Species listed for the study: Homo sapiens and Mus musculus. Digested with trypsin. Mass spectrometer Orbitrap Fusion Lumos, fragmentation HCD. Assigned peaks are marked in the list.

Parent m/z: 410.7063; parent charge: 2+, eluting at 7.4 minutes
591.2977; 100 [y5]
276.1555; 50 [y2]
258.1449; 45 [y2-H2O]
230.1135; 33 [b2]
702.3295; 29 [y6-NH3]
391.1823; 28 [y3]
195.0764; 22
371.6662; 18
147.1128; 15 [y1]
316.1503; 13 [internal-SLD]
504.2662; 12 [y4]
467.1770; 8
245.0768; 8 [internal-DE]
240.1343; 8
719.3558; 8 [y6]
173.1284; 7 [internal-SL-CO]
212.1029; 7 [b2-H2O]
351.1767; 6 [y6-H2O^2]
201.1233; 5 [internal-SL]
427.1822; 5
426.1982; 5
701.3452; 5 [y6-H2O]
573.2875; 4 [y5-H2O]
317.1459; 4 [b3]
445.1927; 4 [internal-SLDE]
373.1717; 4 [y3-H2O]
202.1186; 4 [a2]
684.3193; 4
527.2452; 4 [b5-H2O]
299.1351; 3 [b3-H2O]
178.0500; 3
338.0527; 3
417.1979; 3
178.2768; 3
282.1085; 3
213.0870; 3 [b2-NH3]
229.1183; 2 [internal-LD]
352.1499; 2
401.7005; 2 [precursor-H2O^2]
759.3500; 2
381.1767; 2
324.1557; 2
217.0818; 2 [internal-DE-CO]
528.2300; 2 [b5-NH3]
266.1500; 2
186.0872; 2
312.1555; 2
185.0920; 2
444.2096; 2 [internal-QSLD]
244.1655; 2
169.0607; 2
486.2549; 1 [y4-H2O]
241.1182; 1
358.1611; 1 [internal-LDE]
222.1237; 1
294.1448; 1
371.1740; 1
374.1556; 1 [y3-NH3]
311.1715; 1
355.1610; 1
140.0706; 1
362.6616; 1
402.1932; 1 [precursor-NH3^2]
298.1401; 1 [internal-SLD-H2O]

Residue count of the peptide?
Residues: 7.

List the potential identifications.
TQSLDEK (99%)

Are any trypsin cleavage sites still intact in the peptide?
There are none.